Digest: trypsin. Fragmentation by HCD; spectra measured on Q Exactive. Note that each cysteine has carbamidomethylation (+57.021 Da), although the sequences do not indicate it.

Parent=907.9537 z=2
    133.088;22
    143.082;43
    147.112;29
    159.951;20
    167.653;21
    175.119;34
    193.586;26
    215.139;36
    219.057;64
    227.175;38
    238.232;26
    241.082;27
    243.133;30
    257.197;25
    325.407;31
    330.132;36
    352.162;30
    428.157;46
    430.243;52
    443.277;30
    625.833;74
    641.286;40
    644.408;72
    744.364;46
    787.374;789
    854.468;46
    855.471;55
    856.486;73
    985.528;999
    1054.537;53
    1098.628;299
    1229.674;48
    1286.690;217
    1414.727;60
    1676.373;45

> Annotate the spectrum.
* 175.119 = y1 +R
* 644.408 = y6
* 985.528 = y9 +PED
* 1098.628 = y10 +L
* 1229.674 = y11 +M
* 1286.690 = y12 +G
* 1414.727 = y13 +Q
* 143.082 = b2 +AA
* 330.132 = internal AEE

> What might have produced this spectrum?
* AAEEQGMLPEDLSGVIR, probability 99%

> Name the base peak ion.
The annotation at m/z 985.528 is y9, which stands for the last 9 residues (PEDLSGVIR), charge 1+.

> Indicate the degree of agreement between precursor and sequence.
The expected m/z is 907.9513, making the error +2.7 ppm.